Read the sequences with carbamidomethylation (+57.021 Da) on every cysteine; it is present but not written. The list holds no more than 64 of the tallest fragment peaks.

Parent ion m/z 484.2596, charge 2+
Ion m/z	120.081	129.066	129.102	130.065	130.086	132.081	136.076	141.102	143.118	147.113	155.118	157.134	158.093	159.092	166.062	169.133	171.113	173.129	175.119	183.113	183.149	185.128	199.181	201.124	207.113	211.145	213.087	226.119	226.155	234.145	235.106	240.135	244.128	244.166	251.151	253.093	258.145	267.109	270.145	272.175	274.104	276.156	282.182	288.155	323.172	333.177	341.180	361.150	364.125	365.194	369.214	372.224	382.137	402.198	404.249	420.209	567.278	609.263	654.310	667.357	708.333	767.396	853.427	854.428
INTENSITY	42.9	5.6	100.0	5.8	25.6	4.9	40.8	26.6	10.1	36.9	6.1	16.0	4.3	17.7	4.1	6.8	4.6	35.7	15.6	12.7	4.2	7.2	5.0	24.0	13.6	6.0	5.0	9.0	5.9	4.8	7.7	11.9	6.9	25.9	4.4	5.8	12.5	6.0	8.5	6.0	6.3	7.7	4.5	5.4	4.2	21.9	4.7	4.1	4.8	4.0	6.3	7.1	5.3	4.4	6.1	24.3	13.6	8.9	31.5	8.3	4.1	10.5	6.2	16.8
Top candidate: ISISFSGEK
Assignment confidence: secure, 99%
Other contenders: none
Modifications: none
Molecular formula: C43H70N10O15
Calculated mass: 966.5022 Da
Precursor mass error: +2.5 ppm
Explained intensity: 54%
Cleavages seen: 8 of 8
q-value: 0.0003
Observed mass: 966.505 Da
Order not fixed by the main ion series: none
Peak assignments: 120.081 immonium F, 129.102 y1-H2O, 130.086 y1-NH3, 147.113 y1, 173.129 a2, 183.113 b2-H2O, 201.124 b2, 258.145 y2-H2O, 270.145 internal SIS-H2O, 274.104 internal SGE, 276.156 y2, 288.155 internal SIS, 333.177 y3, 402.198 y4-H2O, 420.209 y4, 567.278 y5, 654.310 y6, 767.396 y7, 854.428 y8

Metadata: Organism: Treponema denticola ATCC 35405. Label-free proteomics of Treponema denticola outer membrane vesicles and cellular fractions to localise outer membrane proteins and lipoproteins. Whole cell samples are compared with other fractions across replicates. Sample details: strain: ATCC 35405. The sample was digested using trypsin. The instrument was Q Exactive, and the fragmentation method was HCD.